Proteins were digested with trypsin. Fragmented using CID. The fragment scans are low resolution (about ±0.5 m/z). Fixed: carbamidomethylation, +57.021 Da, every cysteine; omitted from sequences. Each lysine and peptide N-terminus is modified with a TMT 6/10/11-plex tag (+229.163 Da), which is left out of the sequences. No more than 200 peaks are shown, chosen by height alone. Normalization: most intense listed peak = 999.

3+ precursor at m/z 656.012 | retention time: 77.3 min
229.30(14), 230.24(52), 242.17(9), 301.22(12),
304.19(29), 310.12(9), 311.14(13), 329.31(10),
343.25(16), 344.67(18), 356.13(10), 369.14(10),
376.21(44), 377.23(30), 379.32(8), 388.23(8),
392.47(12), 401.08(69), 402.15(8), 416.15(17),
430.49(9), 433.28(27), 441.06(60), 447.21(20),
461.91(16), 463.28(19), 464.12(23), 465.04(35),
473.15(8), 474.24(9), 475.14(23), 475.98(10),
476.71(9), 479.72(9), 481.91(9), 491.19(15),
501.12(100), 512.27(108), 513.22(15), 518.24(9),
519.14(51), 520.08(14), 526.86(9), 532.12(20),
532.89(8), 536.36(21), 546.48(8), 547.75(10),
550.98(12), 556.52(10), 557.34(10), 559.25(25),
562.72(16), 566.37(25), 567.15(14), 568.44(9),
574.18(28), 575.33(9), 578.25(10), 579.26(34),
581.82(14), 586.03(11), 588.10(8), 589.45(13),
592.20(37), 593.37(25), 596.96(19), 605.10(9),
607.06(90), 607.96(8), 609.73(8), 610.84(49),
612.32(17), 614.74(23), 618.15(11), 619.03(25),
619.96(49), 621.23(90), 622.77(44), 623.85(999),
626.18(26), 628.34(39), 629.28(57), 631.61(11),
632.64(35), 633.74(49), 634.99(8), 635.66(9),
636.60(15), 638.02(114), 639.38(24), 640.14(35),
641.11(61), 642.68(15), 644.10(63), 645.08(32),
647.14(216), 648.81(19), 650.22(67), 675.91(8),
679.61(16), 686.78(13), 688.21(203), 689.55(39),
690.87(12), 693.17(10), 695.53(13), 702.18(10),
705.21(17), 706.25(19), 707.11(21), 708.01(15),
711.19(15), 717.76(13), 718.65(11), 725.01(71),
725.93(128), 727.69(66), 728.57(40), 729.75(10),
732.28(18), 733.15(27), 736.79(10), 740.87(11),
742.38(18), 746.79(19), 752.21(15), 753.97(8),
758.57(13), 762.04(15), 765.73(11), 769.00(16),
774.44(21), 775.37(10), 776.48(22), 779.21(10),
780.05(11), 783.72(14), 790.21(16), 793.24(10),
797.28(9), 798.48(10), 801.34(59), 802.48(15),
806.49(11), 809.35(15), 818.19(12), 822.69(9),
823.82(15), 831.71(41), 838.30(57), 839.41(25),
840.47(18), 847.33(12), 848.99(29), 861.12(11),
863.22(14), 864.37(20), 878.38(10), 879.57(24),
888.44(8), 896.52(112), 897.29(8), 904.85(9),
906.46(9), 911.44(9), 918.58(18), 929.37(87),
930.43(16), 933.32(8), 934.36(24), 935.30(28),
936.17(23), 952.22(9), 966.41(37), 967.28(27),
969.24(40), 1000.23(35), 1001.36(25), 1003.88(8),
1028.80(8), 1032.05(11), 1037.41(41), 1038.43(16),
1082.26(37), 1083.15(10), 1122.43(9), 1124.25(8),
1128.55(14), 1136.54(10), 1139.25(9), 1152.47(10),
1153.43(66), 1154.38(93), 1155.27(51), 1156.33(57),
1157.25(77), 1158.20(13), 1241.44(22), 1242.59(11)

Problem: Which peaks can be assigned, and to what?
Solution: 304.19 [y2] | 441.06 [y3] | 512.27 [y4] | 838.30 [y7] | 966.41 [y8] | 1037.41 [y9] | 519.14 [y9 2+] | 559.25 [b3] | 688.21 [b4] | 801.34 [b5] | 929.37 [b6] | 501.12 [b7 2+] | 621.23 [b9 2+] | 896.52 [b14 2+] | 513.22 [y4 iso1] | 802.48 [b5 iso1] | 839.41 [y7 iso1] | 930.43 [b6 iso1] | 967.28 [y8 iso1] | 1038.43 [y9 iso1]

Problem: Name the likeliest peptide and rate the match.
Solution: EAEELQAQLNVAHER
Confidence: 0.99